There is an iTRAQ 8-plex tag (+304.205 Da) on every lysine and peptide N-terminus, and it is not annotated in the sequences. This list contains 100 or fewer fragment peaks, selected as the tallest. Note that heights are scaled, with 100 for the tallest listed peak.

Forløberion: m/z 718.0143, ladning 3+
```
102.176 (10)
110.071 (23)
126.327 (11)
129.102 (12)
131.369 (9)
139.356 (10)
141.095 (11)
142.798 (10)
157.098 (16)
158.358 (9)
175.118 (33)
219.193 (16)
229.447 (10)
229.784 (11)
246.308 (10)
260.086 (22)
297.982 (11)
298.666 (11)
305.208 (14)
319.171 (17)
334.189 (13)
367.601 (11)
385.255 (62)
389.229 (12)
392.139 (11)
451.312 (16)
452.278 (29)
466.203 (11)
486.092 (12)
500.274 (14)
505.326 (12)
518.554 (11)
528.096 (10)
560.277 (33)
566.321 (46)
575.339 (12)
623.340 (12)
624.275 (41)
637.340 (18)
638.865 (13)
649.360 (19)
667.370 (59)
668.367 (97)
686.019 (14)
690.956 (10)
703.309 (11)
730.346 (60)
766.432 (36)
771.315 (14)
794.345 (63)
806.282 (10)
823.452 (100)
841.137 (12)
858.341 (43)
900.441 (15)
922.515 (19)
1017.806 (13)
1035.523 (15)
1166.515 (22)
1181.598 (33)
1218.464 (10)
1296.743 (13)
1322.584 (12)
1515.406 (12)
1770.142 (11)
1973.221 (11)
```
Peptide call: FNTVGVSDGISM[Oxidation]GTSGM[Oxidation]R [99%]
Formula: C81[13C]7H146N25[15N]O32S2 | Monoisotopic mass: 2151.0243 Da | Error: -1.5 ppm | Species: Phaeodactylum tricornutum | Measured neutral mass: 2151.021 Da | Stretches of unproven order: S7-G9, G13-T14, S15-M17
Fragment ions: {"b5": 823.452, "y8-CH4SO": 794.345, "b3": 667.370, "b2": 566.321, "y8": 858.341, "y6": 624.275, "b4": 766.432, "y6-CH4SO": 560.277, "y1": 175.118, "b9": 1181.598, "b1": 452.278, "int. SDG": 260.086, "b6": 922.515, "b3-H2O": 649.360, "y7": 771.315, "tag ion": 305.208, "y14-CH4SO": 1322.584, "y4": 466.203}

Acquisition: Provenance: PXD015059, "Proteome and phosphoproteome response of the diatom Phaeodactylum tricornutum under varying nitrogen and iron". Sample origin: Phaeodactylum tricornutum. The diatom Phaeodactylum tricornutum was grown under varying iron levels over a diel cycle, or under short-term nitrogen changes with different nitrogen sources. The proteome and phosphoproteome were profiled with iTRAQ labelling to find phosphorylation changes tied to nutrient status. Trypsin digestion, iTRAQ 8-plex labelling, fractionation, IMAC phosphopeptide enrichment for phospho runs, LC-MS/MS on LTQ Orbitrap Velos or Velos Pro. Sample details: material: cells. Proteins were proteolysed with trypsin. Instrument: LTQ Orbitrap Velos.